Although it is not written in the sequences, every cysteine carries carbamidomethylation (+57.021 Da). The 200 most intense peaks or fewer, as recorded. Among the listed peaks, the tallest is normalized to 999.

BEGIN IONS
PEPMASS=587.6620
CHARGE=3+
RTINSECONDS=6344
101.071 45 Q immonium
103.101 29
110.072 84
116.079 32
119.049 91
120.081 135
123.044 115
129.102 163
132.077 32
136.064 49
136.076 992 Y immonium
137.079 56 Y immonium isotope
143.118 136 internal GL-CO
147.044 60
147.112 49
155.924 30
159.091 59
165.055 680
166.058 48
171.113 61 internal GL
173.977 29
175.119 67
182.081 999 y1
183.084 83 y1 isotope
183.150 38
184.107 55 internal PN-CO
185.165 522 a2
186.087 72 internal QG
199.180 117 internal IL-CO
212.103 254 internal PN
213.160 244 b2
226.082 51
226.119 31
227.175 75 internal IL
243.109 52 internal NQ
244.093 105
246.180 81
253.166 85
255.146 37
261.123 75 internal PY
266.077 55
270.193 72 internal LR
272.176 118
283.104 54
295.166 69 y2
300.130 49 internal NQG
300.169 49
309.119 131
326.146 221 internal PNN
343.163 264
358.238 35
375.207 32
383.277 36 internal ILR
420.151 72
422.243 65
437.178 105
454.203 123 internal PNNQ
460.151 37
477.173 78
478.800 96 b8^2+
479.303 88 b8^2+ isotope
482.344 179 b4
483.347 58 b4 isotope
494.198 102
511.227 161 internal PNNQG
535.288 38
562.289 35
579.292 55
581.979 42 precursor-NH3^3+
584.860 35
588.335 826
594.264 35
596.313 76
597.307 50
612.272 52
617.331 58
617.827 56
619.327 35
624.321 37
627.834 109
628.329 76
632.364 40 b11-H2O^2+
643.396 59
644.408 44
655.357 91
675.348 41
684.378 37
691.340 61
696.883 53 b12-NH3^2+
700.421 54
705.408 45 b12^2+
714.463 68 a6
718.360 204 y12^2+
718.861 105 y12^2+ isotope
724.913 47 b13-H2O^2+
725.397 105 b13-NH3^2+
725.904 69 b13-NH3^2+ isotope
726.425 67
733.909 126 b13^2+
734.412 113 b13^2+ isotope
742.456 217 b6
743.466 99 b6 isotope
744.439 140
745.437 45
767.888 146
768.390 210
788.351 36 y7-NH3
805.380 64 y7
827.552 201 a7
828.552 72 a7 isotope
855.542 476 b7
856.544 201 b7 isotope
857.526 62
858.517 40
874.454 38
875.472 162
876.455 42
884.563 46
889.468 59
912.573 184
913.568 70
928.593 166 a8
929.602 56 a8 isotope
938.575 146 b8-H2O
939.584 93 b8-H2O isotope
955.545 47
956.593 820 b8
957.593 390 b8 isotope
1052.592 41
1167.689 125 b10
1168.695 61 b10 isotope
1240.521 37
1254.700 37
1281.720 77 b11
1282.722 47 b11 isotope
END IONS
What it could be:
1. VILRPYLTPNNQGLY | very strong, 99%
Formula: C82H129N21O22
Calculated monoisotopic mass: 1759.9621 Da
Mass error: +1.2 ppm
Backbone bonds with an ion: 11 of 14
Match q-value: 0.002
From protein: Aminopeptidase N (Anpep, P97449)
Location: 87-101
Protein's organism: Mus musculus
Precursor neutral mass: 1759.964 Da
Stretches of unproven order: V1-I2, P5-Y6, P9-N10

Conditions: Sample origin: Mus musculus. Sample details: genotype: wild type; material: kidney; extract: integral membrane fraction (carbonate-extracted); time: adult. The digesting enzyme was trypsin.